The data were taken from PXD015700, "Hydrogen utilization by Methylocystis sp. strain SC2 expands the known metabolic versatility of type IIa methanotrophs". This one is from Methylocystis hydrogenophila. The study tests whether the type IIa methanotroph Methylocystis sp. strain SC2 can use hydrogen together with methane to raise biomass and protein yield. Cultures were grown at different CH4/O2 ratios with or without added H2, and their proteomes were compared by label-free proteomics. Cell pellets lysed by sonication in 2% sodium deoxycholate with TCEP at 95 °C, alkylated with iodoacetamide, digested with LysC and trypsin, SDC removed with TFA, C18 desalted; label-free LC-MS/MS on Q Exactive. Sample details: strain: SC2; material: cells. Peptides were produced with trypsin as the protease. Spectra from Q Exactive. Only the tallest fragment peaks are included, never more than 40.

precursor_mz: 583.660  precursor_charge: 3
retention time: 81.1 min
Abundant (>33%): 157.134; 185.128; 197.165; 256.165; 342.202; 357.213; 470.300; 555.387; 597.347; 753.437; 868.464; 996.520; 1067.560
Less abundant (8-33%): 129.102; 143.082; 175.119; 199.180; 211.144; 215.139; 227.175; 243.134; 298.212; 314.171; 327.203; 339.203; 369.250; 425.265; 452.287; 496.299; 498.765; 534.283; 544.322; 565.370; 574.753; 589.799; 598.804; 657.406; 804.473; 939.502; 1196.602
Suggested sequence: AALLAIEAGADGVTAHLR
Assignment confidence: 99%
Theoretical neutral mass: 1747.9581 Da
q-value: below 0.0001
Protein match: Pyridoxine 5'-phosphate synthase (pdxJ, A0ABX6EJL5)
Neutral mass: 1747.958 Da
Explained peaks:
143.082: b2
157.134: internal AL-28
175.119: y1
185.128: internal AL
199.180: internal LL-28
215.139: internal IE-28
227.175: internal LL
243.134: internal IE
256.165: b3
298.212: internal ALL
314.171: internal AIE
369.250: b4
425.265: y3
496.299: y4
498.765: y10^2+
534.283: y11^2+
589.799: y12-18^2+
597.347: y5
598.804: y12^2+
868.464: y8
939.502: y9
1067.560: y11
1196.602: y12